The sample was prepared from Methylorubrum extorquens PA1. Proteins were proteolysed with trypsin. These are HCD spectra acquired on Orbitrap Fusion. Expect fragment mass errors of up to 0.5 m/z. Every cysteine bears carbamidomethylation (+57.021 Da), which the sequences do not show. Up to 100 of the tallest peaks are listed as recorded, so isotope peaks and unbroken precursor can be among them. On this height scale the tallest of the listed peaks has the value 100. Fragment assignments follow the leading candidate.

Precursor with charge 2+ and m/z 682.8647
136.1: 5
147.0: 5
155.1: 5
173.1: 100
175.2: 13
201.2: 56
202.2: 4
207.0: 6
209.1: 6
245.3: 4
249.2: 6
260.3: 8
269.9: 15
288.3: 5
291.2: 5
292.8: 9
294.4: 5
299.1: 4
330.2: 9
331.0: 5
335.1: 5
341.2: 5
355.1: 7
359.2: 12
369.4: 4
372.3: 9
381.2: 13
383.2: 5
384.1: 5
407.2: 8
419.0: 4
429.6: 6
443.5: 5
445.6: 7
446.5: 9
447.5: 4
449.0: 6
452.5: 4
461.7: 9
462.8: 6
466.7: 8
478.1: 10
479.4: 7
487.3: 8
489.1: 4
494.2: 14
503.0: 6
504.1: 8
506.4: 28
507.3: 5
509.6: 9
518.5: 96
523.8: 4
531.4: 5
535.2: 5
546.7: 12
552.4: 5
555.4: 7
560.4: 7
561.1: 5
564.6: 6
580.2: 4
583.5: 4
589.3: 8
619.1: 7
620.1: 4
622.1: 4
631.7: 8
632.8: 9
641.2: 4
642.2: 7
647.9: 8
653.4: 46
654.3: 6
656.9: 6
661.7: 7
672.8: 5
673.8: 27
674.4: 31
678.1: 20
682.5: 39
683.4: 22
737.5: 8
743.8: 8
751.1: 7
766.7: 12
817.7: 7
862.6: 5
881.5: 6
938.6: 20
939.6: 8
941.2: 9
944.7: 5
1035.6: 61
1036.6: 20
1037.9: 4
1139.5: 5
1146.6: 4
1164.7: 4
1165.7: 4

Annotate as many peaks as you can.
[(173.1, "a2+"), (175.2, "y1+"), (201.2, "b2+"), (288.3, "y2+"), (330.2, "b3+"), (359.2, "y3+"), (506.4, "y4+"), (507.3, "y4+ M+1"), (518.5, "y9++"), (653.4, "y5+"), (654.3, "y5+ M+1"), (673.8, "parent-H2O++"), (766.7, "y6+"), (881.5, "y7+"), (938.6, "y8+"), (939.6, "y8+ M+1"), (1035.6, "y9+"), (1036.6, "y9+ M+1"), (1146.6, "y10-H2O+"), (1164.7, "y10+")]

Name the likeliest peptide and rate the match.
SLEPGDLFFAIR (0.99)